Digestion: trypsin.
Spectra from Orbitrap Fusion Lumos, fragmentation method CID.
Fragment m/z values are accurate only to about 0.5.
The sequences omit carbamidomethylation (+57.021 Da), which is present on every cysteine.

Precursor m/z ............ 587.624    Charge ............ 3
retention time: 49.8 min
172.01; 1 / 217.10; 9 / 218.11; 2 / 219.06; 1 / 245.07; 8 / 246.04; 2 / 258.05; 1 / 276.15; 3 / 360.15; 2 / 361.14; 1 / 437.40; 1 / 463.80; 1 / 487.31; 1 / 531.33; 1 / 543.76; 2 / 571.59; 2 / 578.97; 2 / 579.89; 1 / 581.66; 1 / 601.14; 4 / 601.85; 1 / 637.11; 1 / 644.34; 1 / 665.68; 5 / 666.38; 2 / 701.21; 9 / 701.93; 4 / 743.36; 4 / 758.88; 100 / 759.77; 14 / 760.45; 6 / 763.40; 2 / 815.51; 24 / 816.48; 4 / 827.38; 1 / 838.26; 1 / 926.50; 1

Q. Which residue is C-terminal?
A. R, that is, arginine.

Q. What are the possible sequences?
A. SNASIQTWDGVLQGER
How sure: 0.98
Other contenders: none found

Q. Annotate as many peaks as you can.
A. 360.15 = b4; 601.14 = b6; 701.21 = y6 or y12^2

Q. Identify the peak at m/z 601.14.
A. The signal at m/z 601.14 is annotated b6: the first 6 residues (SNASIQ), charge 1+.

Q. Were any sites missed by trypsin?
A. None present.